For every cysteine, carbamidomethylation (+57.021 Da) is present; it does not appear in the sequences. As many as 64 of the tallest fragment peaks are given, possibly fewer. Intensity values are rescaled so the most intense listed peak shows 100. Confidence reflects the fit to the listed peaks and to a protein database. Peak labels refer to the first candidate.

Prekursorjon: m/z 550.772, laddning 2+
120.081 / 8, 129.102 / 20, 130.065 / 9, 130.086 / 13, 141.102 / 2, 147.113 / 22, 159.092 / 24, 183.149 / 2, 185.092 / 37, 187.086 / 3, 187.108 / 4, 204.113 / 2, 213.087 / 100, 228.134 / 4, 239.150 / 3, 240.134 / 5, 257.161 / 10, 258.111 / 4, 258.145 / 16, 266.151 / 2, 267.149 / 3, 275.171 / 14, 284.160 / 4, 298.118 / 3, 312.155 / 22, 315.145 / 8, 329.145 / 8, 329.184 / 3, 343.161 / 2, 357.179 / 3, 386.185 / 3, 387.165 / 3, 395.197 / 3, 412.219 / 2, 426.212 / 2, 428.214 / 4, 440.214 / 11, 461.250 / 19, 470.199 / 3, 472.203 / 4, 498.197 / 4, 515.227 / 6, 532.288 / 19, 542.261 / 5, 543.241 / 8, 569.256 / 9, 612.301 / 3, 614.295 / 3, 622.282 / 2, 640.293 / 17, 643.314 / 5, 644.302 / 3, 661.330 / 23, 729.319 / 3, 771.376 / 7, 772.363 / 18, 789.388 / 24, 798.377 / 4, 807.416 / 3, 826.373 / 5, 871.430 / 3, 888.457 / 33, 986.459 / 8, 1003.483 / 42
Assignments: y1-H2O+ = 129.10, y1-NH3+ = 130.09, y1+ = 147.11, Imm-W = 159.09, a2+ = 185.09, b2+ = 213.09, VQ internal = 228.13, y2-H2O+ = 257.16, y2-NH3+ = 258.15, y2+ = 275.17, a3+ = 284.16, b3+ = 312.16, WQ internal = 315.15, QEA internal = 329.15, DVQ internal = 343.16, VQE internal = 357.18, EAW internal = 387.17, y6++ = 395.20, a4+ = 412.22, VQEA internal = 428.21, b4+ = 440.21, y3+ = 461.25, DVQE internal = 472.20, QEAW internal = 515.23, y4+ = 532.29, p-NH3++ = 542.26, b5+ = 569.26, a6+ = 612.30, b6-H2O+ = 622.28, b6+ = 640.29, y5-H2O+ = 643.31, y5-NH3+ = 644.30, y5+ = 661.33, y6-H2O+ = 771.38, y6-NH3+ = 772.36, y6+ = 789.39, a7+ = 798.38, b7+ = 826.37, y7-NH3+ = 871.43, y7+ = 888.46, y8-NH3+ = 986.46, y8+ = 1003.48
Candidates:
* PDVQEAWQK (99%)
Elemental formula: C49H73N13O16 | Theoretical neutral mass: 1099.5298 Da | Share of listed intensity explained: 88% | Cleavages seen: 8 of 8 | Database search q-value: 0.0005 | Observed mass: 1099.529 Da | Order not shown by the fragments: none

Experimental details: In terms of species, the sample is from Dicentrarchus labrax. Conditions of this sample: material: blood serum. Protein digestion was performed with trypsin. Spectra were acquired on Orbitrap Exploris 480.